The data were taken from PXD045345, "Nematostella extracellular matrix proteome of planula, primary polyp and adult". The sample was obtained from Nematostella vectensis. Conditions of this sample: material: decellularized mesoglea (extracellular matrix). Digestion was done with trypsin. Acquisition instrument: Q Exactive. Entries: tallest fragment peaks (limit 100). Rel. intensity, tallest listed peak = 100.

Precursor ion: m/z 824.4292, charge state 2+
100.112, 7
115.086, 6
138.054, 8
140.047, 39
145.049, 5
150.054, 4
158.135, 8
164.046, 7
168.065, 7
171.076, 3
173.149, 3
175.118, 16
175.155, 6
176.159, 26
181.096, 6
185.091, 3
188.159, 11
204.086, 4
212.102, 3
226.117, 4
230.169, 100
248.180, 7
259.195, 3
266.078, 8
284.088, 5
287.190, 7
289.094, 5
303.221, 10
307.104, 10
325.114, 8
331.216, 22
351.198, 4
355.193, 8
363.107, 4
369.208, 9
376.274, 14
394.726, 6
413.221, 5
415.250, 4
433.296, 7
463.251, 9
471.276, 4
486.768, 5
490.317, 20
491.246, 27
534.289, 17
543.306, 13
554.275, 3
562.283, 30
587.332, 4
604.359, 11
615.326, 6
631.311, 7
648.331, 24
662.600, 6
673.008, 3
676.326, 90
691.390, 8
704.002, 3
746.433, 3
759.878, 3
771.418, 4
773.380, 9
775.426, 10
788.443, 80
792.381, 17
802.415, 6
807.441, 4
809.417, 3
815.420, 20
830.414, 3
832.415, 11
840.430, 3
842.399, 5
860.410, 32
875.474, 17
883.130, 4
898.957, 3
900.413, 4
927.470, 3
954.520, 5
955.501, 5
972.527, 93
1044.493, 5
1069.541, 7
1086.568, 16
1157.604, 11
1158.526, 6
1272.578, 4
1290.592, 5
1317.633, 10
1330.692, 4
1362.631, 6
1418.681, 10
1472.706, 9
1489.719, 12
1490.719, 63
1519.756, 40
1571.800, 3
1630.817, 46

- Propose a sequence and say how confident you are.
  [TMT6plex]-TC[Carbamidomethyl]ANPSPSNGGK[TMT6plex] (prob. 99%)

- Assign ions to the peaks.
  230.169 cleaved tag | 972.527 y8 | 676.326 b4 | 788.443 y6 | 860.410 b6 | 562.283 b3 | 491.246 b2 | 648.331 a4 | 331.216 b1 | 490.317 y3 | 815.420 precursor-H2O^2+ | 534.289 a3 | 875.474 y7 | 1086.568 y9 | 376.274 y1 | 832.415 a6 | 1157.604 y10 | 604.359 y4 | 1317.633 y11 | 303.221 a1 | 773.380 b5 | 463.251 a2 | 691.390 y5 | 433.296 y2 | 1069.541 y9-NH3 | 1158.526 b9 | 394.726 y6^2+ | 954.520 y8-H2O | 842.399 b6-H2O | 486.768 y8^2+ | 955.501 y8-NH3 | 1044.493 b8 | 771.418 y6-NH3 | 1272.578 b11 | 587.332 y4-NH3 | 185.091 int. PS | 212.102 int. NP

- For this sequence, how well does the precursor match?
  Since the calculated m/z is 824.4299, the error works out to -0.8 ppm.

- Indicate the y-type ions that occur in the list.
  y1, y2, y3, y4, y5, y6, y7, y8, y9, y10 and y11.

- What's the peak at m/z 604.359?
  m/z 604.359 is assigned as y4, that is, the last 4 residues (NGGK), charge 1+.

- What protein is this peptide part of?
  Uncharacterized protein (NEMVEDRAFT_v1g112324, A7SBG8), residues 85 to 96.